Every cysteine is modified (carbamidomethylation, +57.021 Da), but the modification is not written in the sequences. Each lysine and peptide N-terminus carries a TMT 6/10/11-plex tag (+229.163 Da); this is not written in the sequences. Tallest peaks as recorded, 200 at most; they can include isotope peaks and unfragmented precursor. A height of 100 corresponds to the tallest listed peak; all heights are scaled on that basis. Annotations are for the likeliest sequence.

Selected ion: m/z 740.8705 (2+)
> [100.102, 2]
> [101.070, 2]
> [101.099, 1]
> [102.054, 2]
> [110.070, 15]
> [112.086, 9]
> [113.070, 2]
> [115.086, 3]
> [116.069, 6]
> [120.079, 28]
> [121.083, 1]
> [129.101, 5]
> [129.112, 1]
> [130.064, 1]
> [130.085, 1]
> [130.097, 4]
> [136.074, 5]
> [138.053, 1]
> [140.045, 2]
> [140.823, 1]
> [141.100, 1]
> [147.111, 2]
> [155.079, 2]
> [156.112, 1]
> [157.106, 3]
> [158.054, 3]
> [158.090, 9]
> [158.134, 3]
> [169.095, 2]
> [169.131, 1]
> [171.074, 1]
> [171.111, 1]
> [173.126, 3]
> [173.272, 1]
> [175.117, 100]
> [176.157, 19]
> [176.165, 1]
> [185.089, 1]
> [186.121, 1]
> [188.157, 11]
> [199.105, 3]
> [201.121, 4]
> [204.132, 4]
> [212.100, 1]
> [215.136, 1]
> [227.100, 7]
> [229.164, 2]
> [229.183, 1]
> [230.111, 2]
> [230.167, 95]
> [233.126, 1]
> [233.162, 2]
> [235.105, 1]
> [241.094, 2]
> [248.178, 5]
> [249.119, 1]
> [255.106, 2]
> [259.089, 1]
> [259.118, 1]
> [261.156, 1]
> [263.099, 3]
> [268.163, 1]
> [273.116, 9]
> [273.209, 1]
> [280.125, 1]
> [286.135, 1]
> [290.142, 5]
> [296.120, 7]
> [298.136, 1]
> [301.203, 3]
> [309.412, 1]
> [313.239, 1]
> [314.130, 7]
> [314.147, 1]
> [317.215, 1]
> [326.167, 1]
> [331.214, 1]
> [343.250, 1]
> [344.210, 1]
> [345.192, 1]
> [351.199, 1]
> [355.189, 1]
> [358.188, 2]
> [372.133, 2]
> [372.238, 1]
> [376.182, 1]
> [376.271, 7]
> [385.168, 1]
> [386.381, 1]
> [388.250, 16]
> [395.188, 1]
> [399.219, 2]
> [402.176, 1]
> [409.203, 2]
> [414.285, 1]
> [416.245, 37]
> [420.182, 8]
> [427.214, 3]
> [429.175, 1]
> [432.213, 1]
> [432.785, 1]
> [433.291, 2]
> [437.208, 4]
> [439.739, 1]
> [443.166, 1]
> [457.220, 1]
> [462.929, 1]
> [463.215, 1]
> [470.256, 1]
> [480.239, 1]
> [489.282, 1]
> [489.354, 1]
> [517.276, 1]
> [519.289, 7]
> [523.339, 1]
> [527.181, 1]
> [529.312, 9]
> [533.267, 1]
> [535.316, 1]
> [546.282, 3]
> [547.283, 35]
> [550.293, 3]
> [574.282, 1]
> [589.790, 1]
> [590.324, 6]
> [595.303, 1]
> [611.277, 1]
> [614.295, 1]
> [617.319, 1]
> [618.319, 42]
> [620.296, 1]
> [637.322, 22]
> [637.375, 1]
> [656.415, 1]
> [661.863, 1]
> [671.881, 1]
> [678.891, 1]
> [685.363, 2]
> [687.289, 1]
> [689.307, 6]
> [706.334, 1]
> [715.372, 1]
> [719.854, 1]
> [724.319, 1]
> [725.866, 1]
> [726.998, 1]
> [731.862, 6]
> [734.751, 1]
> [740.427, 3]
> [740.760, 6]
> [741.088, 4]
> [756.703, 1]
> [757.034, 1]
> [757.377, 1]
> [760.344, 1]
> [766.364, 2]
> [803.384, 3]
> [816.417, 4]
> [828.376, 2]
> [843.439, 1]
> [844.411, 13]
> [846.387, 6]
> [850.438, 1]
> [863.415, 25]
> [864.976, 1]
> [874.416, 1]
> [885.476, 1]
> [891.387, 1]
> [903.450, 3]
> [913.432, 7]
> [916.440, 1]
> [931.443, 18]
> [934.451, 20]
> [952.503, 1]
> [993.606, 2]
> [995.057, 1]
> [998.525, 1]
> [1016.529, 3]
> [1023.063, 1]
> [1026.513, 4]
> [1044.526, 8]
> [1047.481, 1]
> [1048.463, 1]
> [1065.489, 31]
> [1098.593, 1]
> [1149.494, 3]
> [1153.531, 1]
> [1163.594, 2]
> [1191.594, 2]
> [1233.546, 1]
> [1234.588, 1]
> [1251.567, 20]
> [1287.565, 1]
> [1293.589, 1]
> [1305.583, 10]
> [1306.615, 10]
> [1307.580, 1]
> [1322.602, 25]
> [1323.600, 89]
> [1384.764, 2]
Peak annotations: 175.117 y(1) | 230.167 intact tag | 618.319 b(3) | 416.245 b(1) | 547.283 b(2) | 1065.489 y(9) | 120.079 immonium F | 863.415 y(7) | 637.322 y(5) | 934.451 y(8) | 931.443 b(6) | 388.250 a(1) | 844.411 b(5) | 1306.615 b(9) | 158.090 y(1)-NH3 | 112.086 immonium R-NH3 | 273.116 y(2)-NH3 | 1044.526 b(7) | 420.182 y(3)-NH3 | 519.289 a(2) | 913.432 b(6)-H2O | 296.120 int(PES-H2O) | 227.100 int(PE) | 314.130 int(PES) | 590.324 a(3) | 731.862 precursor-H2O++ | 689.307 int(PESLFD) | 846.387 y(7)-NH3 | 290.142 y(2) | 201.121 int(SL) | 1026.513 b(7)-H2O | 816.417 a(5) | 437.208 y(3) | 263.099 int(FD) | 157.106 y(1)-H2O | 550.293 y(4) | 427.214 int(PESL) | 173.126 int(SL-CO) | 1016.529 a(7) | 903.450 a(6) | 199.105 int(PE-CO) | 102.054 immonium E | 169.095 int(AP) | 233.162 int(LF-CO) | 1163.594 a(8) | 1191.594 b(8) | 766.364 y(6) | 141.100 int(AP-CO) | 533.267 y(4)-NH3 | 235.105 int(FD-CO) | 620.296 y(5)-NH3 | 574.282 int(PESLF) | 129.112 immonium R | 463.215 int(SLFD) | 916.440 y(8)-H2O | 1048.463 y(9)-NH3 | 261.156 int(LF) | 376.182 int(LFD) | 385.168 int(APES) | 1047.481 y(9)-H2O | 298.136 int(APE) | 715.372 b(4) | 121.083 immonium F isotope | 429.175 int(MAPE) | 432.213 y(7)++ | 280.125 int(APE-H2O)
Sequence: WMAPESLFDR
How sure: 99%
Alternative assignments: none
Modified residues: only the fixed ones; Elemental formula: C65[13C]4H102N15[15N]O18S; Precursor mass error: -8.0 ppm; Intensity explained: 64%; Bond coverage: 9 of 9; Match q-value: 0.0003; Organism: Nematostella vectensis; Precursor neutral mass: 1479.726 Da; Residues whose order the peaks leave open: none

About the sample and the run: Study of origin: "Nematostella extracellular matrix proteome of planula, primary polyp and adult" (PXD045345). The material is from Nematostella vectensis. Sample conditions: material: decellularized mesoglea (extracellular matrix). Proteins were subjected to digestion with trypsin. The mass spectrometer was Q Exactive.